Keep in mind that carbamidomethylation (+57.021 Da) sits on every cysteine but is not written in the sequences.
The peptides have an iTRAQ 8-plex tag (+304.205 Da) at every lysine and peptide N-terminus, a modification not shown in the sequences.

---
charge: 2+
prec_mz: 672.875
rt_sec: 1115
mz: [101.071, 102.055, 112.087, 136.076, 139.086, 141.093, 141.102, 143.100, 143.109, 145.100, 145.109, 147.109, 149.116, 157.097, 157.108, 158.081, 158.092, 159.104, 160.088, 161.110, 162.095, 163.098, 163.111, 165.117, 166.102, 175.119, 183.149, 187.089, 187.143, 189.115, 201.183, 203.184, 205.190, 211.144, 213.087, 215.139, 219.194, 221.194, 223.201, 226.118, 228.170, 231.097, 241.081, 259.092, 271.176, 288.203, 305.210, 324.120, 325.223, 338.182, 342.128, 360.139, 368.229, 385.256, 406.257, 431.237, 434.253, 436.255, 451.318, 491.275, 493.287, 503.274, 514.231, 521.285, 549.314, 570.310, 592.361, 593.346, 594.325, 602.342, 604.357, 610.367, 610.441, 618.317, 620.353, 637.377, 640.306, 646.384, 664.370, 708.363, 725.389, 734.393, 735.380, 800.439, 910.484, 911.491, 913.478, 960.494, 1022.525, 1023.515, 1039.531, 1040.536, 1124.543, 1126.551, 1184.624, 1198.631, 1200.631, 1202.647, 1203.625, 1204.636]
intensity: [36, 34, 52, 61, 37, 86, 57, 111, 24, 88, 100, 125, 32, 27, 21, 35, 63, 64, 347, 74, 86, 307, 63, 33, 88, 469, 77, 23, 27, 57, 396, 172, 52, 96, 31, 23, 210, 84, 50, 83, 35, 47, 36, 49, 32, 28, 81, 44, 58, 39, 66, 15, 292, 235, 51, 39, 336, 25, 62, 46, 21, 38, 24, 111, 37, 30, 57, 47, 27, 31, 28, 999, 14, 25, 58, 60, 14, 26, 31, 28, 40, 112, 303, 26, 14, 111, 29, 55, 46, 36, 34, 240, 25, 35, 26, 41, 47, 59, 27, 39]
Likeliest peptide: ESVN(deam)PQPLR (confident, 99%)
PTMs: deamidation on N4 | Matched intensity: 47% | Organism: Microcystis aeruginosa | Precursor neutral mass: 1343.735 Da
Annotated peaks: immonium Q (101.071), immonium E (102.055), immonium R-NH3 (112.087), y1-H2O (157.108), y1-NH3 (158.092), y1 (175.119), internal PL-CO (183.149), internal PL (211.144), internal N(deam)P (213.087), internal PQ (226.118), y2-NH3 (271.176), y2 (288.203), intact tag (305.210), y3-NH3 (368.229), y3 (385.256), a1 (406.257), b1 (434.253), internal PQPL (436.255), a2 (493.287), b2-H2O (503.274), b2 (521.285), a3 (592.361), y5-NH3 (593.346), b3-H2O (602.342), y5 (610.367), b3 (620.353), p-NH3²⁺ (664.370), y6-NH3 (708.363), y6 (725.389), b4 (735.380), y8 (911.491), b6 (960.494), b7-H2O (1039.531)

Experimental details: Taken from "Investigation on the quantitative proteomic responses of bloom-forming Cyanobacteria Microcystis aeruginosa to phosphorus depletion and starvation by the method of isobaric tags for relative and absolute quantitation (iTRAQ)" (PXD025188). Sampled organism(s): Microcystis aeruginosa. Experimental condition: strain: FACHB-905; material: cells; medium: BG-11 with varied phosphorus; time: 7 days; mixed conditions: phosphorus 5.4 mg/L (2 replicates), 0.054 mg/L (3 replicates), 0 mg/L (3 replicates); fraction: SCX fraction 5. Digestion: trypsin. Spectra were recorded on Q Exactive HF using HCD fragmentation.